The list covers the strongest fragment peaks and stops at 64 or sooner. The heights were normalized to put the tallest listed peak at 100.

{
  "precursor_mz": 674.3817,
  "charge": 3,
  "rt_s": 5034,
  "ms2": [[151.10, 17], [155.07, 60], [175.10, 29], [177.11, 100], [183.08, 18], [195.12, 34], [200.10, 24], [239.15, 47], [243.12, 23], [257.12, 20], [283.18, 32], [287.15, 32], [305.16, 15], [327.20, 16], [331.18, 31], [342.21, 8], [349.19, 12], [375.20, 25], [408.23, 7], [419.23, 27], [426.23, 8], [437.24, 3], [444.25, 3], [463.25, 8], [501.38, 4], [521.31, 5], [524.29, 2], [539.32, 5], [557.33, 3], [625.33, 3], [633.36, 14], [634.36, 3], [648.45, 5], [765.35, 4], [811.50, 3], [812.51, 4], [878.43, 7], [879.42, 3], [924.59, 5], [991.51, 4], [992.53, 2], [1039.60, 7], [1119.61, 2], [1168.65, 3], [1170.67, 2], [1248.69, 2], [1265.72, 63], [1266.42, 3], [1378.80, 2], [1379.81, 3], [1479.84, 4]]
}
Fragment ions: y10 (1265.72), b2 (200.10), b3 (257.12), b2-NH3 (183.08), y10++ (633.36), y8 (1039.60), y5 (648.45), y7 (924.59), y4 (501.38), y12 (1479.84), y11 M+1 (1379.81), b7-H2O (625.33), y6 (811.50), y9 (1168.65), y11 (1378.80), b6-H2O (524.29), y10-NH3 (1248.69)
Top candidate: AQGIATTIPEDLYFLIKK 0.99
Modified residues: none
Formula: C95H153N21O27
Calculated monoisotopic mass: 2020.1245 Da
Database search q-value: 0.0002
Species: Plasmodium falciparum
Neutral mass: 2020.123 Da
Residues the ladder does not order: A1-Q2, I4-T6, L15-K18

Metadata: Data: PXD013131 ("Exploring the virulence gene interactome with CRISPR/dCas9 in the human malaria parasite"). Biological source: Plasmodium falciparum 3D7. Conditions of this sample: strain: 3D7. The proteins had been digested by trypsin. Mass spectrometer: Q Exactive HF-X. Fragmentation method: HCD.